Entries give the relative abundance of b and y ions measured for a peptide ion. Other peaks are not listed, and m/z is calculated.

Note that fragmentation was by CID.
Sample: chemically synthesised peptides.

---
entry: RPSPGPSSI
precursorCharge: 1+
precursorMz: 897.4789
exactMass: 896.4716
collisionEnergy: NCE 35
mz: [254.161,341.193,403.219,460.240,495.267,557.293,644.325,679.352,741.378,766.384]
i: [14.00,6.00,15.00,7.00,16.00,100.00,34.01,15.00,39.99,45.00]
ion: ["b_2","b_3","y_4","y_5","b_5","y_6","y_7","b_7","y_8","b_8"]

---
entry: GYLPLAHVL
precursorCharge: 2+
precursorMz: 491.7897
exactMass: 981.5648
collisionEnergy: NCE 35
mz: [221.092,325.205,334.176,368.229,381.747,426.242,439.266,544.313,552.350,615.350,649.403,762.487,851.477]
i: [22.00,11.00,41.99,3.00,23.00,3.00,3.00,2.00,1.00,2.00,100.00,9.00,3.00]
ion: ["b_2","y_6++","b_3","y_3","y_7++","b_8++","y_4","b_5","y_5","b_6","y_6","y_7","b_8"]

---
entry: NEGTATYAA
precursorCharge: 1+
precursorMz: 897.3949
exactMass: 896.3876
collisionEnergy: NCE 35
mz: [301.114,402.162,425.203,473.199,496.240,574.247,597.288,654.309,737.310,783.352,808.347]
i: [6.78,3.39,3.39,11.87,8.47,30.52,5.08,20.34,77.98,6.78,100.00]
ion: ["b_3","b_4","y_4","b_5","y_5","b_6","y_6","y_7","b_7","y_8","b_8"]

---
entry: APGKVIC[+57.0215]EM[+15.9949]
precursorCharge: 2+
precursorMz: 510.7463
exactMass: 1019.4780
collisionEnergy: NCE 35
mz: [166.053,169.097,226.119,295.096,354.214,398.191,428.223,453.282,455.126,475.228,566.366,568.211,667.279,726.397,795.374,852.395,855.439,949.448]
i: [12.00,5.00,1.00,9.00,9.00,2.00,6.00,12.00,50.98,100.00,50.98,11.00,7.00,18.99,2.00,23.00,31.01,2.00]
ion: ["y_1","b_2","b_3","y_2","b_4","y_6++","b_8++","b_5","y_3","y_8++","b_6","y_4","y_5","b_7","y_6","y_7","b_8","y_8"]

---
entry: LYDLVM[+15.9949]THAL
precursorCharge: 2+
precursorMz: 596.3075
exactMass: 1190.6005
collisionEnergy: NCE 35
mz: [203.139,277.155,340.198,392.182,400.720,441.246,458.234,495.242,505.266,530.760,539.766,588.281,604.334,687.349,751.370,800.433,852.417,915.460,989.476,1060.513,1078.524]
i: [2.00,22.00,5.00,39.99,1.00,18.99,4.00,6.00,18.99,42.99,14.00,66.99,5.00,52.00,11.00,24.00,2.00,100.00,4.00,3.00,5.00]
ion: ["y_2","b_2","y_3","b_3","y_7++","y_4","y_8++","b_8++","b_4","b_9++","y_9++","y_5","b_5","y_6","b_6","y_7","b_7","y_8","b_8","b_9","y_9"]